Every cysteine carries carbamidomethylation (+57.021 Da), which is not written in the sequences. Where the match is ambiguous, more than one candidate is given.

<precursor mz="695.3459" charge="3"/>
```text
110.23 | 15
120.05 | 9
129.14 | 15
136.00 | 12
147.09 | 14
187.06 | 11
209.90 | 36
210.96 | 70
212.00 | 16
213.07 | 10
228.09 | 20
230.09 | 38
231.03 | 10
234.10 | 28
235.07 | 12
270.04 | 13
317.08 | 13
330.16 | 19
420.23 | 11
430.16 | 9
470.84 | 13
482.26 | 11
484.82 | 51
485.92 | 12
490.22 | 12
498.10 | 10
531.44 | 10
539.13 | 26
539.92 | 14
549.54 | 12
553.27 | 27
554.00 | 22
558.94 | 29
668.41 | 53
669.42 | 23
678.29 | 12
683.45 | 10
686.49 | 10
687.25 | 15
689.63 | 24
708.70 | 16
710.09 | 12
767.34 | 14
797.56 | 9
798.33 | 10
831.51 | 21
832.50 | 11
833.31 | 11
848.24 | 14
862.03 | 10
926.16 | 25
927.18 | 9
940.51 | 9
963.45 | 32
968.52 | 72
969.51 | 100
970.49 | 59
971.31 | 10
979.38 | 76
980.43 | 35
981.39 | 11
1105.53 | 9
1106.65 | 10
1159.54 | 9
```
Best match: RIIGLDYHHPDFEQESK
Conf.: 99%
Elemental formula: C93H138N26O29; Monoisotopic mass: 2083.0123 Da; Intensity explained: 51%; Cleavages seen: 9 of 16; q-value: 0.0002; From protein: Heat shock protein homolog SSE1 (SSE1, P32589); Residues whose order the peaks leave open: R1-I2, I3-D6, P10-D11, F12-E13, Q14-E15
Assignments: 147.09 is y1+ | 234.10 is y2+ | 767.34 is y6+ | 979.38 is y8+ | 490.22 is y8++ | 558.94 is y9++ | 708.70 is y11++ | 270.04 is b2+ | 668.41 is b6+ | 831.51 is b7+ | 968.52 is b8+ | 484.82 is b8++ | 1105.53 is b9+ | 797.56 is b13++ | 926.16 is b15++ | 969.51 is b16++ | 129.14 is a1+ or y1-H2O+ | 553.27 is b5+ or b9++ | 689.63 is p-H2O+++ | 120.05 is imm F | 136.00 is imm Y | 669.42 is b6+ 13C | 832.50 is b7+ 13C | 980.43 is y8+ 13C

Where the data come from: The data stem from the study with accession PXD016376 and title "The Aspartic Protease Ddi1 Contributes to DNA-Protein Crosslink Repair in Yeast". Organism of origin: Saccharomyces cerevisiae. Protease: trypsin. MS/MS on Orbitrap Fusion, fragmentation by HCD. The fragment scans are low resolution (about ±0.5 m/z).